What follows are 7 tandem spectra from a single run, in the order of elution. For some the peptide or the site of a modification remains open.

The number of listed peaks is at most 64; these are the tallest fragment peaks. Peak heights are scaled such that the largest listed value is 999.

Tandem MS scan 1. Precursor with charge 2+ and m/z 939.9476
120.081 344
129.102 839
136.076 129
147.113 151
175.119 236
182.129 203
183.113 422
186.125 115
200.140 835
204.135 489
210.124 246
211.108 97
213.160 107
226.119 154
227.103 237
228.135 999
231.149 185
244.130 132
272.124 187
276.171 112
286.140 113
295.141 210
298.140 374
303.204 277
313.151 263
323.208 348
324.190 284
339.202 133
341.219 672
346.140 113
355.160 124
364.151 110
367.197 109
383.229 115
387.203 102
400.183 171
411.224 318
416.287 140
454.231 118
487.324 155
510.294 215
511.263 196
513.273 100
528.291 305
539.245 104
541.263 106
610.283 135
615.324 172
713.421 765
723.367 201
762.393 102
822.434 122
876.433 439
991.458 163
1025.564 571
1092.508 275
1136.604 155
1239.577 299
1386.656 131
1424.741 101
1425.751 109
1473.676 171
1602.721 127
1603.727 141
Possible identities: {"KFESFFTDNFSPQQR picked at isotope +1": 0.99}
Modified residues: none; Calculated mass: 1876.8744 Da; Matched intensity: 26%; Organism: Treponema denticola; Residues the ladder does not order: K1-F2, P12-Q14
Annotation:
120.081 344 imm. F
129.102 839 ?
136.076 129 ?
147.113 151 ?
175.119 236 y1
182.129 203 ?
183.113 422 ?
186.125 115 ?
200.140 835 ?
204.135 489 ?
210.124 246 ?
211.108 97 ?
213.160 107 ?
226.119 154 ?
227.103 237 ?
228.135 999 ?
231.149 185 ?
244.130 132 ?
272.124 187 ?
276.171 112 b2
286.140 113 ?
295.141 210 internal SPQ-H2O
298.140 374 ?
303.204 277 ?
313.151 263 internal SPQ
323.208 348 ?
324.190 284 ?
339.202 133 ?
341.219 672 ?
346.140 113 internal FES-H2O
355.160 124 ?
364.151 110 internal FES
367.197 109 ?
383.229 115 ?
387.203 102 b3-H2O
400.183 171 ?
411.224 318 ?
416.287 140 ?
454.231 118 ?
487.324 155 ?
510.294 215 ?
511.263 196 y4-NH3
513.273 100 ?
528.291 305 y4
539.245 104 ?
541.263 106 ?
610.283 135 ?
615.324 172 y5
713.421 765 ?
723.367 201 ?
762.393 102 y6
822.434 122 ?
876.433 439 y7
991.458 163 y8
1025.564 571 ?
1092.508 275 y9
1136.604 155 ?
1239.577 299 y10
1386.656 131 y11
1424.741 101 ?
1425.751 109 ?
1473.676 171 y12
1602.721 127 y13
1603.727 141 y13 M+1

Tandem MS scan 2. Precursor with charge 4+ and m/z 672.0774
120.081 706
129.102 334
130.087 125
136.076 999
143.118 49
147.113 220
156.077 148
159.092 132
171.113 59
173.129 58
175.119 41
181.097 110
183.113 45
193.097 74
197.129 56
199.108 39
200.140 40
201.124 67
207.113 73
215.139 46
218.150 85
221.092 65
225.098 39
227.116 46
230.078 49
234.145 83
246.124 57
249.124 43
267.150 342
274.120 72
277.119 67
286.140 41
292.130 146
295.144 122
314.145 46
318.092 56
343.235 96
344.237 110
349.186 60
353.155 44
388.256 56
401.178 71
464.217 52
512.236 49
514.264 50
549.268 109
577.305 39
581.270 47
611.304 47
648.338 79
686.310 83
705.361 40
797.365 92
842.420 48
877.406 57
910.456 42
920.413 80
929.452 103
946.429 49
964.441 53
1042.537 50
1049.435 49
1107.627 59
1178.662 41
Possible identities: {"KAGYEVNDSIYQSWLSHQIDMAK picked at isotope +2": 0.98}
Modified residues: none; Calculated mass: 2682.2748 Da; Matched intensity: 61%; Organism: Treponema denticola; Residues the ladder does not order: K1-A2, G3-E5, N7-D8, I10-W14, D20-M21
Annotation:
120.081 706 b3-H2O^2+
129.102 334 y1-H2O
130.087 125 y1-NH3
136.076 999 imm. Y
143.118 49 ?
147.113 220 y1
156.077 148 ?
159.092 132 imm. W
171.113 59 ?
173.129 58 ?
175.119 41 ?
181.097 110 ?
183.113 45 b2-NH3
193.097 74 internal GY-CO
197.129 56 ?
199.108 39 ?
200.140 40 b2
201.124 67 y2-NH3
207.113 73 ?
215.139 46 ?
218.150 85 y2
221.092 65 internal GY
225.098 39 internal SH
227.116 46 ?
230.078 49 internal ND
234.145 83 ?
246.124 57 internal SW-CO
249.124 43 ?
267.150 342 ?
274.120 72 internal SW
277.119 67 ?
286.140 41 ?
292.130 146 internal YQ
295.144 122 ?
314.145 46 ?
318.092 56 ?
343.235 96 ?
344.237 110 ?
349.186 60 ?
353.155 44 internal SHQ
388.256 56 ?
401.178 71 ?
464.217 52 y4
512.236 49 ?
514.264 50 ?
549.268 109 b5
577.305 39 y5
581.270 47 ?
611.304 47 ?
648.338 79 b6
686.310 83 ?
705.361 40 y6
797.365 92 ?
842.420 48 y7
877.406 57 b8
910.456 42 ?
920.413 80 ?
929.452 103 y8
946.429 49 b9-H2O
964.441 53 b9
1042.537 50 y9
1049.435 49 ?
1107.627 59 ?
1178.662 41 ?

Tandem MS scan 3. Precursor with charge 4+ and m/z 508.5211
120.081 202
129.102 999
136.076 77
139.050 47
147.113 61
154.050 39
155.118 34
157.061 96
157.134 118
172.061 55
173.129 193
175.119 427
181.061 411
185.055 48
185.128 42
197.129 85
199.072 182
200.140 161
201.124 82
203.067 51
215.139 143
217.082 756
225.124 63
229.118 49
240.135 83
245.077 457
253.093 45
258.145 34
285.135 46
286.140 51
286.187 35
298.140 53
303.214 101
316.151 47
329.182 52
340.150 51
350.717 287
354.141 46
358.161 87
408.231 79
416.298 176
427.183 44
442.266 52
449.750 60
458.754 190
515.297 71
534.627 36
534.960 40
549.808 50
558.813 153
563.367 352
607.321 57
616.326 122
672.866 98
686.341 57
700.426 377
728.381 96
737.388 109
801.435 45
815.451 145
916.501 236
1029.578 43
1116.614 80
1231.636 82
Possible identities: {"DELAKELDSLTDHFIKR picked at isotope +1": 0.99}
Modified residues: none; Calculated mass: 2029.0480 Da; Matched intensity: 75%; Organism: Treponema denticola; Residues the ladder does not order: D1-E2
Annotation:
120.081 202 imm. F
129.102 999 ?
136.076 77 ?
139.050 47 ?
147.113 61 ?
154.050 39 ?
155.118 34 ?
157.061 96 ?
157.134 118 internal LA-CO
172.061 55 ?
173.129 193 internal SL-CO
175.119 427 y1
181.061 411 ?
185.055 48 internal DS-H2O
185.128 42 internal LA
197.129 85 internal LT-H2O
199.072 182 ?
200.140 161 y3-NH3^2+
201.124 82 internal SL
203.067 51 internal DS
215.139 143 internal LT
217.082 756 a2
225.124 63 ?
229.118 49 internal LD
240.135 83 internal KE-H2O
245.077 457 b2
253.093 45 internal DH
258.145 34 internal KE
285.135 46 internal HF
286.140 51 ?
286.187 35 y2-NH3
298.140 53 internal LDS-H2O
303.214 101 y2
316.151 47 internal LDS
329.182 52 internal AKE
340.150 51 b3-H2O
350.717 287 y5^2+
354.141 46 internal TDH
358.161 87 b3
408.231 79 y6^2+
416.298 176 y3
427.183 44 ?
442.266 52 internal ELAK
449.750 60 y7-H2O^2+
458.754 190 y7^2+
515.297 71 y8^2+
534.627 36 y13^3+
534.960 40 y13^3+ M+1
549.808 50 y9-H2O^2+
558.813 153 y9^2+
563.367 352 y4
607.321 57 y10-H2O^2+
616.326 122 y10^2+
672.866 98 y11^2+
686.341 57 b6
700.426 377 y5
728.381 96 y12-H2O^2+
737.388 109 y12^2+
801.435 45 y13^2+
815.451 145 y6
916.501 236 y7
1029.578 43 y8
1116.614 80 y9
1231.636 82 y10

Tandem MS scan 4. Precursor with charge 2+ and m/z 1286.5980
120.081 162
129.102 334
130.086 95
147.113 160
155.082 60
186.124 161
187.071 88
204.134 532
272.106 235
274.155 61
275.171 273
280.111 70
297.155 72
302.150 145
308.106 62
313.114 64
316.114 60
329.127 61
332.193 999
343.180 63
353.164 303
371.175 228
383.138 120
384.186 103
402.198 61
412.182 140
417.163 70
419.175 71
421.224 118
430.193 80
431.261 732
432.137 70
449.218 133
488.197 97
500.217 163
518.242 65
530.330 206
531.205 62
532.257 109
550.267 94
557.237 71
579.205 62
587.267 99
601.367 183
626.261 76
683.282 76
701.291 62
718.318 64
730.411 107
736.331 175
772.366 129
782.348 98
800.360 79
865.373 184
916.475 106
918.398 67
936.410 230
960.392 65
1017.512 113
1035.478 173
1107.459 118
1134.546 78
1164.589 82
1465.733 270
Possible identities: {"C[+39.9949]KVEGSGVC[+57.0215]FPGFFTGEEAVVGAGK": 0.75}
Annotation:
120.081 162 imm. F
129.102 334 y1-H2O
130.086 95 y1-NH3
147.113 160 y1
155.082 60 internal PG
186.124 161 y2-H2O
187.071 88 internal EG
204.134 532 y2
272.106 235 b2
274.155 61 ?
275.171 273 y3
280.111 70 internal C[+57.0215]F-CO
297.155 72 ?
302.150 145 internal FPG
308.106 62 internal C[+57.0215]F
313.114 64 ?
316.114 60 internal GEE
329.127 61 ?
332.193 999 y4
343.180 63 a3
353.164 303 b3-H2O
371.175 228 b3
383.138 120 ?
384.186 103 ?
402.198 61 ?
412.182 140 ?
417.163 70 internal TGEE
419.175 71 ?
421.224 118 ?
430.193 80 ?
431.261 732 y5
432.137 70 ?
449.218 133 internal FPGF
488.197 97 ?
500.217 163 b4
518.242 65 ?
530.330 206 y6
531.205 62 ?
532.257 109 ?
550.267 94 internal PGFFT
557.237 71 b5
579.205 62 ?
587.267 99 ?
601.367 183 y7
626.261 76 b6-H2O
683.282 76 b7-H2O
701.291 62 b7
718.318 64 ?
730.411 107 y8
736.331 175 ?
772.366 129 a8
782.348 98 b8-H2O
800.360 79 b8
865.373 184 ?
916.475 106 y10
918.398 67 ?
936.410 230 ?
960.392 65 b9
1017.512 113 y11
1035.478 173 ?
1107.459 118 b10
1134.546 78 ?
1164.589 82 y12
1465.733 270 y15

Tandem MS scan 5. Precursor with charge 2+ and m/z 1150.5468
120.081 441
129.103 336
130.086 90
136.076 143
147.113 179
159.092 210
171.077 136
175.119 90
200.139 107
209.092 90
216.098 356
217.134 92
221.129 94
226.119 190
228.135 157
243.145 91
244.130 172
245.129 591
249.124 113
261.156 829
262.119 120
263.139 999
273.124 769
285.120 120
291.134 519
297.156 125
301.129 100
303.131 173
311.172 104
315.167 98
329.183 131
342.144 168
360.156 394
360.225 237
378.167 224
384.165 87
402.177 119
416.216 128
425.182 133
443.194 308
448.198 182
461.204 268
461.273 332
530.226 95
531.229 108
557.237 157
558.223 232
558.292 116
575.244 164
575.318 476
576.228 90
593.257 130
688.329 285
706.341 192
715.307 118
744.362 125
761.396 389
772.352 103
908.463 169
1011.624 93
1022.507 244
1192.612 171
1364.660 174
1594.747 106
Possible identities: {"[+42.0106]-TFSTNLTEGDGINFWNTVNK": 0.90}
Modified residues: acetylation on the N-terminus; Calculated mass: 2299.0757 Da; Matched intensity: 78%; Organism: Treponema denticola; Residues the ladder does not order: T1-F2, T4-N5, T7-E8, G9-D10, G11-I12
Annotation:
120.081 441 imm. F
129.103 336 y1-H2O
130.086 90 y1-NH3
136.076 143 ?
147.113 179 y1
159.092 210 imm. W
171.077 136 ?
175.119 90 ?
200.139 107 internal NL-CO
209.092 90 ?
216.098 356 internal TN
217.134 92 ?
221.129 94 ?
226.119 190 ?
228.135 157 internal NL
243.145 91 y2-H2O
244.130 172 y2-NH3
245.129 591 ?
249.124 113 ?
261.156 829 y2
262.119 120 internal NF
263.139 999 a2
273.124 769 b2-H2O
285.120 120 internal STN-H2O
291.134 519 b2
297.156 125 internal NTV-H2O
301.129 100 internal WN
303.131 173 internal STN
311.172 104 internal TNL-H2O
315.167 98 internal NTV
329.183 131 internal TNL
342.144 168 ?
360.156 394 b3-H2O
360.225 237 y3
378.167 224 b3
384.165 87 internal WNT-H2O
402.177 119 internal WNT
416.216 128 internal STNL
425.182 133 ?
443.194 308 ?
448.198 182 internal NFW
461.204 268 b4-H2O
461.273 332 y4
530.226 95 ?
531.229 108 ?
557.237 157 ?
558.223 232 ?
558.292 116 y5-NH3
575.244 164 b5-H2O
575.318 476 y5
576.228 90 b5-NH3
593.257 130 b5
688.329 285 b6-H2O
706.341 192 b6
715.307 118 ?
744.362 125 y6-NH3
761.396 389 y6
772.352 103 ?
908.463 169 y7
1011.624 93 ?
1022.507 244 y8
1192.612 171 y10
1364.660 174 y12
1594.747 106 y14

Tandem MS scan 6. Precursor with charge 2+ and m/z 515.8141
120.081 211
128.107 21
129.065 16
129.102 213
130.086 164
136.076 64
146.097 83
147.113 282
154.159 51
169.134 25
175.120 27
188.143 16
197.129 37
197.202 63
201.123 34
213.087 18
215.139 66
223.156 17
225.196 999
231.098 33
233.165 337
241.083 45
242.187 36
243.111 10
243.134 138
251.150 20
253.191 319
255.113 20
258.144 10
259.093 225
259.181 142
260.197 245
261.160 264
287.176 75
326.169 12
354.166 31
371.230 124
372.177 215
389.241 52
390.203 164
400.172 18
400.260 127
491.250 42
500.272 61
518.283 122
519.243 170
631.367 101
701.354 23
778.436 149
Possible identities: {"[+26.0157]-LLFIEEIK": 0.90}
Modified residues: an acetaldehyde adduct on the N-terminus; Calculated mass: 1029.6110 Da; Matched intensity: 85%; Organism: Treponema denticola; Residues the ladder does not order: L1-L2
Annotation:
120.081 211 imm. F
128.107 21 ?
129.065 16 ?
129.102 213 y1-H2O
130.086 164 y1-NH3
136.076 64 ?
146.097 83 ?
147.113 282 y1
154.159 51 ?
169.134 25 ?
175.120 27 ?
188.143 16 ?
197.129 37 ?
197.202 63 ?
201.123 34 ?
213.087 18 ?
215.139 66 internal IE-CO
223.156 17 ?
225.196 999 a2
231.098 33 internal EE-CO
233.165 337 internal LF-CO
241.083 45 internal EE-H2O
242.187 36 y2-H2O
243.111 10 ?
243.134 138 internal IE
251.150 20 ?
253.191 319 b2
255.113 20 ?
258.144 10 ?
259.093 225 internal EE
259.181 142 ?
260.197 245 y2
261.160 264 internal LF
287.176 75 ?
326.169 12 ?
354.166 31 internal IEE-H2O
371.230 124 y3-H2O
372.177 215 internal IEE
389.241 52 y3
390.203 164 internal FIE
400.172 18 ?
400.260 127 b3
491.250 42 ?
500.272 61 y4-H2O
518.283 122 y4
519.243 170 internal FIEE
631.367 101 y5
701.354 23 ?
778.436 149 y6

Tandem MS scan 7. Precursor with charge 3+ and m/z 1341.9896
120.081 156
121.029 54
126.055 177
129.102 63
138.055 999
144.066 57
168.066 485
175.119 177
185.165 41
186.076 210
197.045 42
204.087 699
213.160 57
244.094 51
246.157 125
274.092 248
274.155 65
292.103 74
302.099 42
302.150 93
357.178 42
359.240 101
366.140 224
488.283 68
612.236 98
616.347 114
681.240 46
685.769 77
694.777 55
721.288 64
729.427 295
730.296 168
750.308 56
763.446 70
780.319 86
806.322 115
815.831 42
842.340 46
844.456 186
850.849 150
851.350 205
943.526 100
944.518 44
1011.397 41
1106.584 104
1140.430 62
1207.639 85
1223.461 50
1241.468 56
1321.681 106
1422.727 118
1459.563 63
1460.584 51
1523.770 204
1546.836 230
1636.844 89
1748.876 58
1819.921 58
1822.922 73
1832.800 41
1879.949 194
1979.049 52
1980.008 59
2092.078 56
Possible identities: {"DDPESHVAC[+57.0215]ETFASTALVLVGGEITTNTYVDIQEIAR picked at isotope +2": 0.99}
Modified residues: carbamidomethylation on C9; Calculated mass: 4020.9263 Da; Matched intensity: 46%; Organism: Treponema denticola; Residues the ladder does not order: D1-H6, S14-V18, L19-V20, G22-E23
Annotation:
120.081 156 imm. F
121.029 54 ?
126.055 177 ?
129.102 63 ?
138.055 999 ?
144.066 57 ?
168.066 485 ?
175.119 177 y1
185.165 41 internal LV-CO
186.076 210 ?
197.045 42 ?
204.087 699 ?
213.160 57 internal LV
244.094 51 internal GGE
246.157 125 y2
274.092 248 ?
274.155 65 ?
292.103 74 ?
302.099 42 ?
302.150 93 ?
357.178 42 internal DIQ
359.240 101 y3
366.140 224 ?
488.283 68 y4
612.236 98 b11-H2O^2+
616.347 114 y5
681.240 46 b6
685.769 77 b12-H2O^2+
694.777 55 b12^2+
721.288 64 b13-H2O^2+
729.427 295 y6
730.296 168 b13^2+
750.308 56 ?
763.446 70 ?
780.319 86 b7
806.322 115 ?
815.831 42 ?
842.340 46 ?
844.456 186 y7
850.849 150 b16-H2O^2+
851.350 205 b8
943.526 100 y8
944.518 44 ?
1011.397 41 b9
1106.584 104 y9
1140.430 62 b10
1207.639 85 y10
1223.461 50 b11-H2O
1241.468 56 b11
1321.681 106 y11
1422.727 118 y12
1459.563 63 b13
1460.584 51 ?
1523.770 204 y13
1546.836 230 ?
1636.844 89 y14
1748.876 58 y15-NH3
1819.921 58 ?
1822.922 73 y16
1832.800 41 ?
1879.949 194 y17
1979.049 52 ?
1980.008 59 ?
2092.078 56 y19

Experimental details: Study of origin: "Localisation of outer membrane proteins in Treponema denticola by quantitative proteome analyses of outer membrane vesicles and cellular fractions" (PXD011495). This one is from Treponema denticola ATCC 35405. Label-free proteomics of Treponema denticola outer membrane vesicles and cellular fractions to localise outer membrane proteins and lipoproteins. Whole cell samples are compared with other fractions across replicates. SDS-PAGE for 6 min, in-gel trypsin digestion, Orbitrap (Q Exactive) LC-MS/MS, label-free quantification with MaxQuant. Sample details: strain: ATCC 35405. The proteins had been digested by trypsin. Which instrument and fragmentation? Q Exactive and HCD.